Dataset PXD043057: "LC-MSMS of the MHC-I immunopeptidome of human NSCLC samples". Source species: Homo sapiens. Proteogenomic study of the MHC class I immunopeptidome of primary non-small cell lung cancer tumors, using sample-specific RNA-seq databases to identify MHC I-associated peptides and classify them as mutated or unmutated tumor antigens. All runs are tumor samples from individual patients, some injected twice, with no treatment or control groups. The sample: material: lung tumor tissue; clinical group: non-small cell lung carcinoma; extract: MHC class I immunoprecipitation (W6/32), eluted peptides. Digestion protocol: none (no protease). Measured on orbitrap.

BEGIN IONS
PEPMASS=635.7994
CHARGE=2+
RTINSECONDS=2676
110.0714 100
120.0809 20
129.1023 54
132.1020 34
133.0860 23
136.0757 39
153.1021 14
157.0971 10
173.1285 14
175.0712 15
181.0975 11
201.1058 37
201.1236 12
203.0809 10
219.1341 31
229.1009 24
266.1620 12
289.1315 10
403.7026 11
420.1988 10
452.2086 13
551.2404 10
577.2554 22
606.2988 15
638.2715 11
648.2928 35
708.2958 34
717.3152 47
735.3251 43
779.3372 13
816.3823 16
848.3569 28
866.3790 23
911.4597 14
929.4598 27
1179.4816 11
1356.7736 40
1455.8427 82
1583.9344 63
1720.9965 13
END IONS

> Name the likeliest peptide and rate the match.
MPMGPGHASVSSL (prob. 0.99)

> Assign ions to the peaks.
110.0714 -> H immonium | 201.1058 -> a2 | 132.1020 -> y1 | 708.2958 -> b7 | 219.1341 -> y2 | 848.3569 -> b9-H2O | 229.1009 -> b2 | 577.2554 -> int PMGPGH | 911.4597 -> y10 | 779.3372 -> b8 | 201.1236 -> y2-H2O

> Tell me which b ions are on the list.
b2, b7 and b8.